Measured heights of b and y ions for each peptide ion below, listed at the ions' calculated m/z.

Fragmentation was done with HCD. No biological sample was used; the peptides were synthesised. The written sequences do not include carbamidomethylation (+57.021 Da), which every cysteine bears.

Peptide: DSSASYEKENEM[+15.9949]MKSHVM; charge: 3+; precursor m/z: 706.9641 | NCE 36
203.066|999 b2
150.058|640 y1
249.127|511 y2
473.218|432 y4
386.186|419 y3
690.309|375 y11++
290.098|364 b3
732.353|312 y6
601.313|285 y5
836.362|277 y13++
879.878|277 y14++
448.167|164 b5
754.831|149 y12++
1251.517|144 y10
361.135|144 b4
915.397|127 y15++
879.389|123 y7
935.883|108 b16++
1122.474|101 y9
997.411|91 b9
958.913|81 y16++
561.741|74 y9++
440.198|62 y7++

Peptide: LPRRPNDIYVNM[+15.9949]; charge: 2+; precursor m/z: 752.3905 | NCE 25
849.469|999 b7
425.238|895 b7++
655.312|625 y5
669.867|601 b11++
280.096|384 y2
166.053|335 y1
612.846|290 b10++
523.346|213 b4
647.322|197 y10++
563.312|185 b9++
542.228|180 y4
379.165|147 y3
481.780|104 b8++

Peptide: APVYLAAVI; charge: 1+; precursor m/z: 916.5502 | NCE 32
615.350|999 b6
544.313|926 b5
431.229|651 b4
268.166|576 b3
686.387|423 b7
169.097|263 b2
785.456|52 b8
231.170|39 y2

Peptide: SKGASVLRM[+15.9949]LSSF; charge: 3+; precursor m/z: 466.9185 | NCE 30
166.086|999 y1
253.118|385 y2
530.293|290 b6
530.303|290 b10++
473.761|227 b9++
216.134|223 b2
573.819|165 b11++
617.335|123 b12++
431.225|56 b5
400.243|42 b8++
344.193|37 b4
340.150|19 y3
273.156|19 b3
756.371|18 y6
656.358|9 y12++

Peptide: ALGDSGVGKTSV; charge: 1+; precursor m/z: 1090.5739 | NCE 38
185.128|999 b2
491.282|999 y5
434.261|820 y4
357.177|587 b4
501.230|503 b6
242.150|435 b3
306.166|340 y3
886.463|307 b10
734.404|287 y8
205.118|271 y2

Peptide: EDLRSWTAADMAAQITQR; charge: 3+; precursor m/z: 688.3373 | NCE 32
716.405|999 y6
645.368|629 y5
787.442|585 y7
517.309|579 y4
404.225|562 y3
1145.522|529 b10
573.265|366 b10++
175.119|214 y1
918.483|160 y8
303.178|154 y2
1033.510|151 y9
959.458|130 b8
888.421|127 b7
1030.495|100 b9
480.233|88 b8++
1276.563|72 b11
638.785|67 b11++
674.304|64 b12++
1104.547|60 y10
515.751|54 b9++
601.294|51 b5
444.714|50 b7++
245.077|44 b2
514.262|42 b4
1347.600|39 b12
1418.637|33 b13
323.188|31 y5++
830.393|31 b15++
853.426|30 y15++
358.706|29 y6++
1175.584|24 y11
459.745|21 y8++
709.822|11 b13++
909.968|9 y16++
394.225|8 y7++
202.616|8 y3++

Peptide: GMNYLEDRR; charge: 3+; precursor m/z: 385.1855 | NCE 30
483.244|999 y7++
426.222|269 y6++
166.114|250 y2++
175.119|245 y1
331.220|191 y2
344.690|154 y5++
223.627|118 y3++
189.069|65 b2
288.148|50 y4++
548.764|36 y8++
688.374|33 y5
446.247|27 y3
575.290|27 y4

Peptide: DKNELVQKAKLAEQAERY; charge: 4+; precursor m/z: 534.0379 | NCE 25
630.674|999 y16+++
653.859|393 y11++
182.081|325 y1
538.262|311 y4
717.889|263 y12++
600.299|259 b5
589.812|259 y10++
467.225|162 y3
699.367|148 b6
487.215|120 b4
244.129|118 b2
489.944|115 b13+++
549.646|101 y14+++
511.951|77 y13+++
734.412|76 b13++
767.423|73 y13++
532.630|68 b14+++
651.357|61 b17+++
478.928|56 y12+++
350.187|56 b6++
338.182|46 y2

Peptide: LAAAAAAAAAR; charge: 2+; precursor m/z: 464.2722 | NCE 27
743.416|999 y9
601.342|869 y7
185.128|853 b2
530.305|719 y6
459.267|662 y5
672.379|615 y8
256.166|589 b3
327.203|288 b4
388.230|249 y4
175.119|242 y1
814.453|227 y10
398.240|126 b5
317.193|111 y3
469.277|95 b6
246.156|64 y2

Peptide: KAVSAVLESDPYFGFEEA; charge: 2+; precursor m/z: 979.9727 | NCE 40
556.345|999 b6
1000.531|701 b10
457.277|662 b5
299.208|493 b3
669.429|426 b7
798.472|275 b8
386.240|157 b4
200.139|127 b2
885.504|121 b9
219.098|109 y2
1260.647|101 b12
549.295|63 b11++
959.415|62 y8
348.140|50 y3

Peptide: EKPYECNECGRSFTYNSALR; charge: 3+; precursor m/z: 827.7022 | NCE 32
1112.481|999 y18++
982.423|306 y16++
1063.955|232 y17++
917.902|191 y15++
837.886|58 y14++
716.344|51 y12++
175.119|48 y1
824.426|29 y7
560.315|21 y5
971.495|19 y8
1058.526|18 y9
723.378|17 y6
780.865|16 y13++